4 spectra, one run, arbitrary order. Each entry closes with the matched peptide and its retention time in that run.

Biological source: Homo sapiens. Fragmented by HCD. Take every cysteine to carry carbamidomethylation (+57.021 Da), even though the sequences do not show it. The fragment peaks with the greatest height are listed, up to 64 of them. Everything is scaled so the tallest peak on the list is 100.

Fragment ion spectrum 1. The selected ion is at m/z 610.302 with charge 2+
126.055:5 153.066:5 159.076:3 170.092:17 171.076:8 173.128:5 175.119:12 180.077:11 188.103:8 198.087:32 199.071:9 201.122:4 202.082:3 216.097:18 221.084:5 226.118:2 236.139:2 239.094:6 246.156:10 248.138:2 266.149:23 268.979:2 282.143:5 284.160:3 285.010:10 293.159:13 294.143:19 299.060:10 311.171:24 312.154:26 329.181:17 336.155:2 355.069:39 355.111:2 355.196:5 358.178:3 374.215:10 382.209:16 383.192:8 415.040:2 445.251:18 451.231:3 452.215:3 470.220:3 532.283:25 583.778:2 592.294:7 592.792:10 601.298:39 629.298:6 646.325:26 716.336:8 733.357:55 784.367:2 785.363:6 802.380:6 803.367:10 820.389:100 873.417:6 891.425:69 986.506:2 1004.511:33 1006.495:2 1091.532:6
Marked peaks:
159.076	internal AS
173.128	internal SL-CO
175.119	y1
188.103	a2
198.087	b2-H2O
199.071	b2-NH3
201.122	internal SL
202.082	internal SN
216.097	b2
246.156	y2
311.171	b3-H2O
312.154	b3-NH3
329.181	b3
358.178	y7-H2O++
374.215	y3
382.209	b4-H2O
383.192	b4-NH3
445.251	y4
470.220	b5-NH3
532.283	y5
601.298	prec-H2O++
629.298	y6-NH3
646.325	y6
716.336	y7-NH3
733.357	y7
802.380	y8-H2O
803.367	y8-NH3
820.389	y8
873.417	y9-H2O
891.425	y9
986.506	y10-H2O
1004.511	y10
1091.532	y11
Peptide call: QSLASSNSAQAR
Chance of being right: 0.99
Eluted at 23.6 min

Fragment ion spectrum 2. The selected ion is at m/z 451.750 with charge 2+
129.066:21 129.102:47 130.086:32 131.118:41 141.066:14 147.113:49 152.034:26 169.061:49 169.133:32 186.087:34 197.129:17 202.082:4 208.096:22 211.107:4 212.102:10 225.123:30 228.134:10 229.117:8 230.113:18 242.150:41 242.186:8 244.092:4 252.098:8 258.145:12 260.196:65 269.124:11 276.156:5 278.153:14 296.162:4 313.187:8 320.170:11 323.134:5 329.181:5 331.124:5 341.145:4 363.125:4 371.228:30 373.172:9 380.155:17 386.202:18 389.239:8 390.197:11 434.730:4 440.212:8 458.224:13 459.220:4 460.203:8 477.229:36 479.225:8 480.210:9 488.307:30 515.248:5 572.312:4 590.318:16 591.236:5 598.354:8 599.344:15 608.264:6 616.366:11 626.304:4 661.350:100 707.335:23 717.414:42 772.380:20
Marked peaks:
129.102	y1-H2O
130.086	y1-NH3
147.113	y1
225.123	b2-NH3
230.113	y4-H2O++
242.150	b2
258.145	y2-H2O
276.156	y2
296.162	b3-NH3
313.187	b3
331.124	internal SNE
373.172	y3-NH3
386.202	y7-H2O++
390.197	y3
459.220	y4-H2O
460.203	y4-NH3
477.229	y4
590.318	y5
661.350	y6
772.380	y7-NH3
Peptide call: LQALSNEK
Chance of being right: 0.99
Eluted at 25.2 min

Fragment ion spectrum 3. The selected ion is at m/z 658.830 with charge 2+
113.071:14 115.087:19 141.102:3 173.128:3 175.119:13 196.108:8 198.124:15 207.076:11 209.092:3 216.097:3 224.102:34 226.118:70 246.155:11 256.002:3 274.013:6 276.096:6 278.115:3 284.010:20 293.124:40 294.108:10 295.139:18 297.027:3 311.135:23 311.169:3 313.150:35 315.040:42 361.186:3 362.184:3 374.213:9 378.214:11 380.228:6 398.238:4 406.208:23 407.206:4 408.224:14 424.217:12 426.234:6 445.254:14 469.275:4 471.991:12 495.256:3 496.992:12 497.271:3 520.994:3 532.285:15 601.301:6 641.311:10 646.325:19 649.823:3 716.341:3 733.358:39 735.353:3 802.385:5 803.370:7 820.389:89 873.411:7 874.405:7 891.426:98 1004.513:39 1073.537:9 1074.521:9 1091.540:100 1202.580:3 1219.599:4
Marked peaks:
175.119	y1
198.124	a2
209.092	b2-NH3
216.097	internal QS
226.118	b2
246.155	y2
295.139	b3-H2O
313.150	b3
374.213	y3
398.238	a4
408.224	b4-H2O
426.234	b4
445.254	y4
469.275	a5
497.271	b5
532.285	y5
601.301	y12-H2O++
646.325	y6
649.823	prec-H2O++
733.358	y7
802.385	y8-H2O
803.370	y8-NH3
820.389	y8
873.411	y9-H2O
874.405	y9-NH3
891.426	y9
1004.513	y10
1073.537	y11-H2O
1074.521	y11-NH3
1091.540	y11
1202.580	y12-NH3
1219.599	y12
Peptide call: PQSLASSNSAQAR
Chance of being right: 0.99
Eluted at 23.6 min

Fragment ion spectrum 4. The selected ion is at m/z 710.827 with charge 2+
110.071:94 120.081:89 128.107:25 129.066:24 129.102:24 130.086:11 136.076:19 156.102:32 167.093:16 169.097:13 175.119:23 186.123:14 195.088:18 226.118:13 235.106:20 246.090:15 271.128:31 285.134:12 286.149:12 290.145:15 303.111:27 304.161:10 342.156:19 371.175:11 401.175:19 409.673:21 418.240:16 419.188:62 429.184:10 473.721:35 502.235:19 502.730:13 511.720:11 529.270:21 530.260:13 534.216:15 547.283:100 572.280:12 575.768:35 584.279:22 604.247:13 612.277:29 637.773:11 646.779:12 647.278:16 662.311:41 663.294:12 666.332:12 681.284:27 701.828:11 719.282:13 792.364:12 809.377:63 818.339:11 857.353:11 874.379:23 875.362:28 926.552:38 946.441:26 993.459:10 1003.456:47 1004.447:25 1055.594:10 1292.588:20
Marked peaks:
110.071	H immonium
120.081	F immonium
128.107	a1
129.102	y1-H2O
130.086	y1-NH3
156.102	b1
167.093	internal GH-CO
195.088	internal GH
271.128	b2
285.134	internal HF
286.149	internal ER
342.156	internal FGH
371.175	b6-H2O++
401.175	internal DER
418.240	y3
473.721	y7++
502.235	y8++
529.270	y4-H2O
530.260	y4-NH3
547.283	y4
575.768	y9++
584.279	a5
612.277	b5
637.773	b10++
662.311	y5
701.828	prec-H2O++
809.377	y6
874.379	b7
946.441	y7
1003.456	y8
Peptide call: (ac)-LDFGHFDERDK
Chance of being right: 0.99
Eluted at 41.9 min